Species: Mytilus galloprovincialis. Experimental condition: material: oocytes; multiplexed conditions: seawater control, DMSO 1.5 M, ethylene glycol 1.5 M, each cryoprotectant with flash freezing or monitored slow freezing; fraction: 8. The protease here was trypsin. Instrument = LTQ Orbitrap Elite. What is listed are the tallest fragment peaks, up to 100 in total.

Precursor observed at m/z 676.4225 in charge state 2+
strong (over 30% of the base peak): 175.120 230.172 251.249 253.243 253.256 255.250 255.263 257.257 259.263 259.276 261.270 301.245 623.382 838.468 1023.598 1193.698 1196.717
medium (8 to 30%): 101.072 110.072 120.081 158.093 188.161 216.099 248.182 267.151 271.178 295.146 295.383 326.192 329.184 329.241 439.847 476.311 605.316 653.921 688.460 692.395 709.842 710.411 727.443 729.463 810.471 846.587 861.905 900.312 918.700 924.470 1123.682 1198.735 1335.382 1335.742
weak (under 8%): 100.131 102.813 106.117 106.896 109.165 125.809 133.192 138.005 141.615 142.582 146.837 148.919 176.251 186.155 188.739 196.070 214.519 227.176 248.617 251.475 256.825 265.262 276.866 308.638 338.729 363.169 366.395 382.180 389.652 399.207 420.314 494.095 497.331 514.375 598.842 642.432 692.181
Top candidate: (tmt)-VFFSQLLLR (confident)
Mass error: +5.8 ppm
Intensity explained: 31%
From protein: Protein RFT1 homolog (MGAL_10B027680, A0A8B6CXF2)
Organism: Mytilus galloprovincialis
Precursor neutral mass: 1350.830 Da
Peaks accounted for:
  175.120 y1
  514.375 y4
  642.432 y5
  729.463 y6
  1023.598 y8
  329.241 b1
  476.311 b2
  623.382 b3
  710.411 b4
  838.468 b5
  158.093 y1-NH3
  271.178 y2-NH3
  692.395 b4-H2O
  301.245 a1
  810.471 a5
  329.184 internal SQL
  363.169 internal FSQ
  382.180 internal FFS
  101.072 Imm-Q
  120.081 Imm-F
  230.172 cleaved tag